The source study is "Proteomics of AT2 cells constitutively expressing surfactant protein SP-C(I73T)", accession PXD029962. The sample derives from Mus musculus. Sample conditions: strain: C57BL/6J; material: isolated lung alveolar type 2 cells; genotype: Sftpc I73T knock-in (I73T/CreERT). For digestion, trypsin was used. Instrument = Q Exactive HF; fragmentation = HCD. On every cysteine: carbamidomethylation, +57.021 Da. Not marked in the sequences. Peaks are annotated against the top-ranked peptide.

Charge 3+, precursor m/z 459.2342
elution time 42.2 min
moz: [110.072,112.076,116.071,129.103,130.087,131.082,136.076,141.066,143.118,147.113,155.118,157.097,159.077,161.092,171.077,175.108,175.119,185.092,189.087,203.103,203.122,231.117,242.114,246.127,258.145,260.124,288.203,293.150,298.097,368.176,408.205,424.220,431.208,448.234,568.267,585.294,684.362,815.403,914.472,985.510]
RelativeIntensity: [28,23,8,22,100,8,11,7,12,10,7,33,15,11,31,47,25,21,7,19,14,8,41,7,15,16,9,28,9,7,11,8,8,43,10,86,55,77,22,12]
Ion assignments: y1 (175.12), y2 (288.20), y3 (448.23), y4 (585.29), y4++ (293.15), y5 (684.36), y6 (815.40), y6++ (408.21), y7 (914.47), y8 (985.51), b2 (203.10), y3-NH3 (431.21), y4-NH3 (568.27), b2-H2O (185.09), a2 (175.11), internal-SA-CO (131.08), internal-SA-H2O (141.07), internal-SA (159.08), internal-TS-CO (161.09), internal-TS-H2O (171.08), internal-TS (189.09), internal-VM-CO (203.12), internal-VM (231.12), internal-TSA-H2O (242.11), internal-SAV (258.15), internal-TSA (260.12), internal-HC (298.10), internal-MVH (368.18), H immonium (110.07)
Peptide matches:
  TTTSAVMVHCLR, probability 0.99
Formula: C56H98N18O18S2; Theoretical neutral mass: 1374.6748 Da; Precursor error: +4.3 ppm; Matched intensity: 74%; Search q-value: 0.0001; Source protein: Carboxylesterase 1D (Ces1d, Q8VCT4); Position in protein: 275-286; Protein's organism: Mus musculus; Precursor neutral mass: 1374.681 Da